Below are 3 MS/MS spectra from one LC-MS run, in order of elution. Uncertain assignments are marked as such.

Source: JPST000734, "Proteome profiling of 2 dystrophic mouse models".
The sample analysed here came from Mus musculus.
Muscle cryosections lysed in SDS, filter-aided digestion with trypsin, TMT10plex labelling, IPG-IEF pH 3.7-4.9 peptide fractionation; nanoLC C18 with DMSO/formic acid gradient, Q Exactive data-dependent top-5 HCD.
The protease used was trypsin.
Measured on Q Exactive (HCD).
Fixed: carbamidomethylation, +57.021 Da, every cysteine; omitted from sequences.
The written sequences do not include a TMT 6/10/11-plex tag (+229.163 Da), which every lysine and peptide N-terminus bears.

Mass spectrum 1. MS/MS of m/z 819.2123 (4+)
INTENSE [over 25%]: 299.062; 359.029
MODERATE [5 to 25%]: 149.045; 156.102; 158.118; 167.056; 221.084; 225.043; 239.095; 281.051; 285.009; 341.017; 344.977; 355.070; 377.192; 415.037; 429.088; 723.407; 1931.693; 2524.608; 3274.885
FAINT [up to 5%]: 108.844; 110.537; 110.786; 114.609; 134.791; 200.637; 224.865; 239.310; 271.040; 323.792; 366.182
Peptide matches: no confident match

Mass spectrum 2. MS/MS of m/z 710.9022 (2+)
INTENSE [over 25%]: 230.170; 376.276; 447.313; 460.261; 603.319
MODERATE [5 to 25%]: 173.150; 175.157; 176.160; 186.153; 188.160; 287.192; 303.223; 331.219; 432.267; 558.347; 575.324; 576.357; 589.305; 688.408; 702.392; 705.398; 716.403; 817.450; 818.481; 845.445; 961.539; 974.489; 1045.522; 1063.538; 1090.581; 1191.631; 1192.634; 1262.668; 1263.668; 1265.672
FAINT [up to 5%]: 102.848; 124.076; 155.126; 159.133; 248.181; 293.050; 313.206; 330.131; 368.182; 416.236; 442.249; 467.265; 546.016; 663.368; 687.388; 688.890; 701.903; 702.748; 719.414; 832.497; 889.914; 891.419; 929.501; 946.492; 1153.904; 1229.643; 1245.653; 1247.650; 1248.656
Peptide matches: unidentified

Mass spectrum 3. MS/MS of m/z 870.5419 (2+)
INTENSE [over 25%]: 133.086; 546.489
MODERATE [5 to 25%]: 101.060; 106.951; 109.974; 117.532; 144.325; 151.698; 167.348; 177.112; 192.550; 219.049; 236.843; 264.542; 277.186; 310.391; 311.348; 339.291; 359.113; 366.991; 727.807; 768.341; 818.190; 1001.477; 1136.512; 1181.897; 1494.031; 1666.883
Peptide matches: no reliable match